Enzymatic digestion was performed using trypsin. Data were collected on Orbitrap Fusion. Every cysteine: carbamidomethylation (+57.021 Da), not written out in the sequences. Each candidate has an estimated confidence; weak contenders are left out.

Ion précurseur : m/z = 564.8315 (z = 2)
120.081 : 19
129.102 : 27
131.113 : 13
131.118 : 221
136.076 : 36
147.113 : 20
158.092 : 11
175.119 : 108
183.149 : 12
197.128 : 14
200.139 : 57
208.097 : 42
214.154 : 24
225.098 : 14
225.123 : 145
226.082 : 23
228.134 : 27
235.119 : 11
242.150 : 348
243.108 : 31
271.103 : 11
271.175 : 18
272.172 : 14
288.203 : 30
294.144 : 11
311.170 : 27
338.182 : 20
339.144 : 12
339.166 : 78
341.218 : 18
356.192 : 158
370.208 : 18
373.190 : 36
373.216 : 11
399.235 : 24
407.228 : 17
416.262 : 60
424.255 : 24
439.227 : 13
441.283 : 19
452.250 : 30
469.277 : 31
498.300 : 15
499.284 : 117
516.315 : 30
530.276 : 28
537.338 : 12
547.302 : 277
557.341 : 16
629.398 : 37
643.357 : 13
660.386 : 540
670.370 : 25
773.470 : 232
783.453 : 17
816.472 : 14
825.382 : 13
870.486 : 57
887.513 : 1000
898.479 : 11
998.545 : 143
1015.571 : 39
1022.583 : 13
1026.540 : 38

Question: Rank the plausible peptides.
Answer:
  LQNILMQLR	99%

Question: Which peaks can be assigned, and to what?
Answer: 175.119 = y1, 288.203 = y2, 416.262 = y3, 547.302 = y4, 660.386 = y5, 773.470 = y6, 887.513 = y7, 1015.571 = y8, 242.150 = b2, 356.192 = b3, 469.277 = b4, 158.092 = y1-NH3, 271.175 = y2-NH3, 399.235 = y3-NH3, 530.276 = y4-NH3, 643.357 = y5-NH3, 870.486 = y7-NH3, 998.545 = y8-NH3, 225.123 = b2-NH3, 338.182 = b3-H2O, 339.166 = b3-NH3, 452.250 = b4-NH3, 214.154 = a2, 441.283 = a4, 200.139 = internal NI-CO, 228.134 = internal NI, 243.108 = internal QN, 341.218 = internal NIL, 373.190 = internal LMQ

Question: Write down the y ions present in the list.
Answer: y1, y2, y3, y4, y5, y6, y7 and y8.

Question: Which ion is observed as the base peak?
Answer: The annotation at m/z 887.513 is y7, which stands for the last 7 residues (NILMQLR), charge 1+.

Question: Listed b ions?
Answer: b2, b3 and b4.

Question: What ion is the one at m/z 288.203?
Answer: You are looking at y2 at m/z 288.203, which corresponds to the last 2 residues (LR), charge 1+.